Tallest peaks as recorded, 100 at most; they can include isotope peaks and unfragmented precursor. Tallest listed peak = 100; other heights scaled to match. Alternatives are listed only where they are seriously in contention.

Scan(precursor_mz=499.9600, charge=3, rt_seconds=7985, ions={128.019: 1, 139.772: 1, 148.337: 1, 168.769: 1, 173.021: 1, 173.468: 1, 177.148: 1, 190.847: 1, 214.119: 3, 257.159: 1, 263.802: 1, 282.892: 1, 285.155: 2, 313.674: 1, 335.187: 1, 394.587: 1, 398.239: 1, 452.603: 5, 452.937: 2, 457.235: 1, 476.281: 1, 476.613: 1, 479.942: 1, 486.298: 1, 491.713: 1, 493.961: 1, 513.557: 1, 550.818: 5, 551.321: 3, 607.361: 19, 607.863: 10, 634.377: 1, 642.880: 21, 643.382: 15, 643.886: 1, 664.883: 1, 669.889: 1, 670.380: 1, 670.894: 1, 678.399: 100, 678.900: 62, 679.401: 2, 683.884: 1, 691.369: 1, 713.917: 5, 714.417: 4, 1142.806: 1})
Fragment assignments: 214.119 b3, 257.159 a4, 285.155 b4, 398.239 b5, 452.603 y13+++, 452.937 y13+++ isotope, 476.281 y14+++, 476.613 y14+++ isotope, 486.298 y9++, 493.961 precursor-H2O+++, 550.818 y10++, 551.321 y10++ isotope, 607.361 y11++, 607.863 y11++ isotope, 642.880 y12++, 643.382 y12++ isotope, 643.886 y12++ 2nd isotope, 669.889 y13-NH3++, 678.399 y13++, 678.900 y13++ isotope, 679.401 y13++ 2nd isotope, 683.884 b14++, 713.917 y14++, 714.417 y14++ isotope
Top hit: AAAAIEAAAKKLEQL
Match probability: 0.90
Modifications: none | Molecular formula: C66H116N18O21 | Theoretical neutral mass: 1496.8562 Da | Intensity explained: 95% | Bonds covered: 7 of 14 | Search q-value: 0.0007 | Protein match: Talin-1 (TLN1, Q9Y490) | Taxon: Homo sapiens | Order not shown by the fragments: A7-Q14

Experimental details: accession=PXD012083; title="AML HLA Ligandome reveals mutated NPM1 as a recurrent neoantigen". The sample derives from Homo sapiens. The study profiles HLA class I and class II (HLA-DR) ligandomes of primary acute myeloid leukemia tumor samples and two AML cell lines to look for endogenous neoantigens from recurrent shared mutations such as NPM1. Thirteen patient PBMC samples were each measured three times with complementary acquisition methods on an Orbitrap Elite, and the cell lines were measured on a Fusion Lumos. The sample: material: peripheral blood mononuclear cells; clinical group: acute myeloid leukemia; extract: HLA-bound peptides (immunoprecipitation). The peptides were not produced by a protease digestion step. MS2 fragmentation method: CID.